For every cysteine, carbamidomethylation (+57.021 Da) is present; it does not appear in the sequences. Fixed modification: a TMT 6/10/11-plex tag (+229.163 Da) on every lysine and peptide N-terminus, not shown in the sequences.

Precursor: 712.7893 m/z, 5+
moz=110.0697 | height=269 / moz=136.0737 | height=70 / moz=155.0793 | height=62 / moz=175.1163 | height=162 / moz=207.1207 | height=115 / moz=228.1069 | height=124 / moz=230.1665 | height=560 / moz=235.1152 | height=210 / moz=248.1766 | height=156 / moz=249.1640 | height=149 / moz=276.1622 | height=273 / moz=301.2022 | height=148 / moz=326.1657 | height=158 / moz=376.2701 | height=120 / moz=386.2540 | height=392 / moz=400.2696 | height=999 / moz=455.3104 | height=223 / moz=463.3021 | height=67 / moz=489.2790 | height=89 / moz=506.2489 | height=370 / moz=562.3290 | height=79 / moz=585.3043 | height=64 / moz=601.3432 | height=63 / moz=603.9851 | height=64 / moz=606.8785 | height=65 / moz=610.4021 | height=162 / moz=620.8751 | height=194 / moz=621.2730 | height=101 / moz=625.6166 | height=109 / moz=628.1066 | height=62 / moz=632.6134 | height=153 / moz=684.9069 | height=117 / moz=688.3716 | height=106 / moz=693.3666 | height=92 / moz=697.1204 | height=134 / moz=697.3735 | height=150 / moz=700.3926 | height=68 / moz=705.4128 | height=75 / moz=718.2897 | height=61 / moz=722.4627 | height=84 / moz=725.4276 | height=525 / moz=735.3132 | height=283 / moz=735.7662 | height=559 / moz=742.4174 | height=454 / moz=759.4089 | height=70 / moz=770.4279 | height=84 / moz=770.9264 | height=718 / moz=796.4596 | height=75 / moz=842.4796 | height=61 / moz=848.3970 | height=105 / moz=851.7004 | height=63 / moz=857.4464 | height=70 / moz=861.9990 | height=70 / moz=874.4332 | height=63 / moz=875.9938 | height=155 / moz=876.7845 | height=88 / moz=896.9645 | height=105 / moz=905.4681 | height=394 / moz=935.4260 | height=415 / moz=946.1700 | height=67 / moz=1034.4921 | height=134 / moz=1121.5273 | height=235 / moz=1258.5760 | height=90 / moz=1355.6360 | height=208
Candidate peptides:
#1 AVPLN[+0.9840]ASKQDGPLPKPHSVSLNDTETR | 99%
PTMs: deamidation on N5; Precursor error: -14.4 ppm; Intensity explained: 75%; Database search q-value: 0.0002; Precursor neutral mass: 3558.910 Da; Stretches of unproven order: P3-L4, S7-K8, P12-L13, P14-K15, T24-E25
Fragment assignments:
175.12 → y1
276.16 → y2
506.25 → y4
621.27 → y5
735.31 → y6
848.40 → y7
935.43 → y8
1034.49 → y9
1121.53 → y10
1258.58 → y11
1355.64 → y12
905.47 → y14²⁺
603.99 → y14³⁺
301.20 → b1
400.27 → b2
610.40 → b4
725.43 → b5
796.46 → b6
620.88 → b8²⁺
684.91 → b9²⁺
742.42 → b10²⁺
770.93 → b11²⁺
875.99 → b13²⁺
735.77 → b15³⁺
718.29 → y6-NH3
896.96 → y14-NH3²⁺
155.08 → GP internal
207.12 → PH-CO internal
235.12 → PH internal
326.17 → PLN[+0.9840] internal
455.31 → PK internal
601.34 → KQD internal
688.37 → SKQD internal
110.07 → imm(H)
230.17 → cleaved tag

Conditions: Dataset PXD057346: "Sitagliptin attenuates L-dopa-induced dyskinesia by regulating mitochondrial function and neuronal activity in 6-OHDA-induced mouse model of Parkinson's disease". Source species: Mus musculus. The sample: run type: fraction series; material: striatum; mixed conditions: vehicle + L-dopa and sitagliptin + L-dopa; fraction: fraction 07. Cleaved with trypsin. Fragmentation: HCD; instrument: Orbitrap Exploris 240.